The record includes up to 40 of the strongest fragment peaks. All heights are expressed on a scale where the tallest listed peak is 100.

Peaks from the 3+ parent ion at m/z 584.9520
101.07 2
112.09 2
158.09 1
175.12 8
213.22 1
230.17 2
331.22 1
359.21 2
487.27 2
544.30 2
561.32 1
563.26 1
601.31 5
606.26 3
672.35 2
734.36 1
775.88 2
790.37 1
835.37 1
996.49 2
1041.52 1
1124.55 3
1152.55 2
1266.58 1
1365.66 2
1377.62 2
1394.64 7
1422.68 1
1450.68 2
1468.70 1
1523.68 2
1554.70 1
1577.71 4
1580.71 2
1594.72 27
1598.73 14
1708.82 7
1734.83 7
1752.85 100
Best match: unknown

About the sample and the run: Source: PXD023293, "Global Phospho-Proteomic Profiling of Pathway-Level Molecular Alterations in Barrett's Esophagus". Sample organism: Homo sapiens. Sample details: material: esophageal biopsy; multiplexed: Barrett's esophagus, paired adjacent normal and non-Barrett's control biopsies. Digestion: trypsin. What were the spectra measured on? Q Exactive HF-X. Fragments with a clear isotope pattern were recalculated as singly charged ions.